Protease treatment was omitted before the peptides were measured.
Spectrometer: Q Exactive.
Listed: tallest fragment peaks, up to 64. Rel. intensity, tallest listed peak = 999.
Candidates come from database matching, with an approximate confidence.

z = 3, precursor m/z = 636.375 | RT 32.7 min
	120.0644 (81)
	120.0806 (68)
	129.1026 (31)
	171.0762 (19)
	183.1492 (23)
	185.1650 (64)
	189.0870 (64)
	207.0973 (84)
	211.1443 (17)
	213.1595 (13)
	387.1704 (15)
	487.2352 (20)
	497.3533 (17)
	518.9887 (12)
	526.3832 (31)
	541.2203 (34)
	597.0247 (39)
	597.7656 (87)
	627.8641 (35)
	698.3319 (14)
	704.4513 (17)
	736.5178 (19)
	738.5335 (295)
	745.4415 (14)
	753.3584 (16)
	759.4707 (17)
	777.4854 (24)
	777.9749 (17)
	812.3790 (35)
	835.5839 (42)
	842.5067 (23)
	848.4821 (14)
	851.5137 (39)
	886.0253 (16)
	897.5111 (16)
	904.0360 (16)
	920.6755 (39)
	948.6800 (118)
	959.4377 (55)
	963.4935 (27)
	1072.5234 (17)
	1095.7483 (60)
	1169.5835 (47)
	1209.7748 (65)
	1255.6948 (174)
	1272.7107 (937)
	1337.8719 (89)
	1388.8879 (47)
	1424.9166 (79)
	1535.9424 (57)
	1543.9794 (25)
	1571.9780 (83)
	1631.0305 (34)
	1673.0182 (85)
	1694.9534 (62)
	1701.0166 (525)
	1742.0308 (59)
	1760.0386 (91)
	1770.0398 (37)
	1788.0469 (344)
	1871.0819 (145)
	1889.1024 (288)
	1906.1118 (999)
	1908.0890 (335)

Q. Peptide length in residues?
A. Length: 16 residues.

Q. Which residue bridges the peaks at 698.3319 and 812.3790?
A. Measured gap 114.0471 versus residue mass 114.0429: a match to asparagine (N).

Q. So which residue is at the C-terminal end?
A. The residue is threonine (T).

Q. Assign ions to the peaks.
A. 120.0644 = y1, 207.0973 = y2, 698.3319 = y6, 812.3790 = y7, 959.4377 = y8, 1072.5234 = y9, 1169.5835 = y10, 1694.9534 = y14, 897.5111 = y15++, 213.1595 = b2, 497.3533 = b4, 738.5335 = b6, 835.5839 = b7, 948.6800 = b8, 1095.7483 = b9, 1209.7748 = b10, 1337.8719 = b11, 1424.9166 = b12, 1571.9780 = b13, 1701.0166 = b14, 1788.0469 = b15, 189.0870 = y2-H2O, 704.4513 = b12-NH3++, 777.4854 = b13-H2O++, 777.9749 = b13-NH3++, 842.5067 = b14-NH3++, 1770.0398 = b15-H2O, 886.0253 = b15-NH3++, 185.1650 = a2, 920.6755 = a8, 1543.9794 = a13, 1673.0182 = a14, 526.3832 = int KRLK, 120.0806 = immonium F

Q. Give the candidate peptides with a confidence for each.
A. LVKRLKPLFNKSFEST (almost certain)

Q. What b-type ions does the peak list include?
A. b2, b4, b6, b7, b8, b9, b10, b11, b12, b13, b14 and b15.